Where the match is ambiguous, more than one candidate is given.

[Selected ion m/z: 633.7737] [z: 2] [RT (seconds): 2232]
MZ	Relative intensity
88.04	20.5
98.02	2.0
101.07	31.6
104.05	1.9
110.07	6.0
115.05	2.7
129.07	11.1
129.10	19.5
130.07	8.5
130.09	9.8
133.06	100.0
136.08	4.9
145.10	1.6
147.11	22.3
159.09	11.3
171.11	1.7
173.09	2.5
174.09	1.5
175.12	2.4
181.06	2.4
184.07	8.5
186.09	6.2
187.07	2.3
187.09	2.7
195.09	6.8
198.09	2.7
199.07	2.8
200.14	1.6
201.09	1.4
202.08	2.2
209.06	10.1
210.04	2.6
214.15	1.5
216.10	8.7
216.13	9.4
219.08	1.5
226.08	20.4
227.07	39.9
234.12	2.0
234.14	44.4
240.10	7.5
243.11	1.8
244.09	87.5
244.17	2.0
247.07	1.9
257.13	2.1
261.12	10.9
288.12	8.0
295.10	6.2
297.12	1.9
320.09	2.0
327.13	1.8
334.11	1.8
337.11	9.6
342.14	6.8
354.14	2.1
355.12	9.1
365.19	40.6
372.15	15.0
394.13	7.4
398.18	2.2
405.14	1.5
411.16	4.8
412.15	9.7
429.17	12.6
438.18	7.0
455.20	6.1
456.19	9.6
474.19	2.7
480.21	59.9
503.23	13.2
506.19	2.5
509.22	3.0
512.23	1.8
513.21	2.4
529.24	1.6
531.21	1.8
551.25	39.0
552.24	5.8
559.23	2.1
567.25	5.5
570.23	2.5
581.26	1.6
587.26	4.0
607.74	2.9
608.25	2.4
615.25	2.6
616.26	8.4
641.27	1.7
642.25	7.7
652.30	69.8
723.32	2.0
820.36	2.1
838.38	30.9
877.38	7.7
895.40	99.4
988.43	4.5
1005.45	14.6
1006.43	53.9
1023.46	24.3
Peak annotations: 147.11 y1+ +K, 234.14 y2+ +S, 365.19 y3+ +M, 480.21 y4+ +D, 551.25 y5+ +A, 652.30 y6+ +T, 838.38 y7+ +W, 895.40 y8+ +G, 1023.46 y9+ +Q, 244.09 b2+ +DQ, 372.15 b3+ +Q, 429.17 b4+ +G, 615.25 b5+ +W, 129.10 y1-H2O+, 130.09 y1-NH3+, 216.13 y2-H2O+, 820.36 y7-H2O+, 877.38 y8-H2O+, 1005.45 y9-H2O+, 1006.43 y9-NH3+, 503.23 y9-H2O++, 226.08 b2-H2O+, 227.07 b2-NH3+, 354.14 b3-H2O+, 355.12 b3-NH3+, 411.16 b4-H2O+, 412.15 b4-NH3+, 88.04 a1+, 216.10 a2+, 587.26 a5+, 145.10 internal-TA-CO, 173.09 internal-TA, 186.09 internal-QG, 187.07 internal-AD, 219.08 internal-MS, 247.07 internal-DM, 257.13 internal-QQ, 288.12 internal-TAD, 334.11 internal-DMS, 474.19 internal-WTAD, 101.07 imm Q, 104.05 imm M, 159.09 imm W
Possible sequences:
1) DQQGWTADMSK [99%]
Molecular formula: C52H79N15O20S
Calculated mass: 1265.5347 Da
Bond coverage: 9 of 10
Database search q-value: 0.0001

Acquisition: Sample organism: Methylocystis hydrogenophila. Recorded for this sample: strain: SC2; material: cells. The peptides come from proteins digested with trypsin. MS/MS acquired on Q Exactive.